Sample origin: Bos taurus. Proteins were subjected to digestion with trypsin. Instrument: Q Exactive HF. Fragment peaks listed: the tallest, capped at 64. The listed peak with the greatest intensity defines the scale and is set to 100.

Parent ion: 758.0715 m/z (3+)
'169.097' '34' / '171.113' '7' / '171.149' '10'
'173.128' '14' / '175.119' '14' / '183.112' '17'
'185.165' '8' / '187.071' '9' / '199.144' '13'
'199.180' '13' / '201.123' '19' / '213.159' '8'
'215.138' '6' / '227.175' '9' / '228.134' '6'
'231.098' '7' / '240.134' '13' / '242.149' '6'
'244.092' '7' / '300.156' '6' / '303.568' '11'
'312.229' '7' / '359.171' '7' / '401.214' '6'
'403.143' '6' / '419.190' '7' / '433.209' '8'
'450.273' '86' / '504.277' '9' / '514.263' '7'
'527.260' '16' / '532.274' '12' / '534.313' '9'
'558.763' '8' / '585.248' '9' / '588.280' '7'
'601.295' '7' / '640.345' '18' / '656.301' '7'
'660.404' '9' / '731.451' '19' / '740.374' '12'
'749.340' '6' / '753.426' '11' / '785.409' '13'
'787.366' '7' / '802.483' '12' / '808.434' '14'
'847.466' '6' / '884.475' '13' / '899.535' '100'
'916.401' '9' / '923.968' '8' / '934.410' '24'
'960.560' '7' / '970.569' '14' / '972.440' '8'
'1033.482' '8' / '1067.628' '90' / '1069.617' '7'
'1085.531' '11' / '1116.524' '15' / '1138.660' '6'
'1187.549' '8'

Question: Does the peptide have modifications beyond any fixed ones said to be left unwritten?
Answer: Modified: yes (propionamide on C18).

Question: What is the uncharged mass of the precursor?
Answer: The m/z less the proton mass (1.00728), all multiplied by 3, is 2271.193 Da.

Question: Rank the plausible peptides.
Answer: LGFDVSEGEVTAPAPAAC[Propionamide]LILK (99%)

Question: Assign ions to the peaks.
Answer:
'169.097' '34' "internal-AP" / '171.113' '7' "b2" / '171.149' '10' "?"
'173.128' '14' "internal-VT-CO" / '175.119' '14' "?" / '183.112' '17' "internal-VT-H2O"
'185.165' '8' "?" / '187.071' '9' "internal-EG" / '199.144' '13' "?"
'199.180' '13' "internal-LI-CO" / '201.123' '19' "internal-VT" / '213.159' '8' "?"
'215.138' '6' "?" / '227.175' '9' "internal-LI" / '228.134' '6' "?"
'231.098' '7' "?" / '240.134' '13' "internal-APA" / '242.149' '6' "?"
'244.092' '7' "?" / '300.156' '6' "?" / '303.568' '11' "?"
'312.229' '7' "?" / '359.171' '7' "internal-AC[Propionamide]L" / '401.214' '6' "?"
'403.143' '6' "internal-SEGE" / '419.190' '7' "internal-GFDV" / '433.209' '8' "b4"
'450.273' '86' "y8++" / '504.277' '9' "a5" / '514.263' '7' "b5-H2O"
'527.260' '16' "internal-PAAC[Propionamide]L" / '532.274' '12' "b5" / '534.313' '9' "y10++"
'558.763' '8' "?" / '585.248' '9' "?" / '588.280' '7' "?"
'601.295' '7' "b6-H2O" / '640.345' '18' "internal-PAAC[Propionamide]LI" / '656.301' '7' "?"
'660.404' '9' "y5" / '731.451' '19' "y6" / '740.374' '12' "?"
'749.340' '6' "?" / '753.426' '11' "?" / '785.409' '13' "?"
'787.366' '7' "b8-H2O" / '802.483' '12' "y7" / '808.434' '14' "?"
'847.466' '6' "?" / '884.475' '13' "?" / '899.535' '100' "y8"
'916.401' '9' "b9-H2O" / '923.968' '8' "?" / '934.410' '24' "b9"
'960.560' '7' "?" / '970.569' '14' "y9" / '972.440' '8' "?"
'1033.482' '8' "b10" / '1067.628' '90' "y10" / '1069.617' '7' "?"
'1085.531' '11' "?" / '1116.524' '15' "b11-H2O" / '1138.660' '6' "y11"
'1187.549' '8' "b12-H2O"

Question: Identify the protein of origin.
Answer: Phospholysine phosphohistidine inorganic pyrophosphate phosphatase (LHPP, Q0VD18), residues 71 to 92.

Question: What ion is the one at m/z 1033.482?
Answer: Peak at m/z 1033.482, assigned b10: the first 10 residues (LGFDVSEGEV), charge 1+.

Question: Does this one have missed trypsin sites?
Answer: No.